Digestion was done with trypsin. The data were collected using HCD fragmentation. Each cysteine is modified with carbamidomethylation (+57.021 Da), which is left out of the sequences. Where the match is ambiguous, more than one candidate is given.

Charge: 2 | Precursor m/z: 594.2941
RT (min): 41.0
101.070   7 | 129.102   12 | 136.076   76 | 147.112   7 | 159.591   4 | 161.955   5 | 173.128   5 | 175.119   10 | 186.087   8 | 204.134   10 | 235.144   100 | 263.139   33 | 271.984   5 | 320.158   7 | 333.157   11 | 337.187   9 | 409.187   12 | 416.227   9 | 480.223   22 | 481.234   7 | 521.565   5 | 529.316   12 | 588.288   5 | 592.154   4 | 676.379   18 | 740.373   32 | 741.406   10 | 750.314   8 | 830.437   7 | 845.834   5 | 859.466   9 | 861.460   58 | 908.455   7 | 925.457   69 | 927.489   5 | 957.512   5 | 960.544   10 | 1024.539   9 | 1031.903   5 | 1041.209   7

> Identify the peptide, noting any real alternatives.
YVGQFLASM[Oxidation]R (90%)

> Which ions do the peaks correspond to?
immonium Q = 101.070, immonium Y = 136.076, y1 = 175.119, int(GQ) = 186.087, a2 = 235.144, b2 = 263.139, b3 = 320.158, int(GQF) = 333.157, y3 = 409.187, y4-CH4SO = 416.227, y4 = 480.223, y6-CH4SO = 676.379, y6 = 740.373, y8-CH4SO = 861.460, y8 = 925.457, y9 = 1024.539

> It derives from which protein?
Zinc finger ZZ-type and EF-hand domain-containing protein 1 (ZZEF1, O43149), residues 997 to 1006.

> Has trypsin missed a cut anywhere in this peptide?
Missed cleavages: none.

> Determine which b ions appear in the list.
b2 and b3.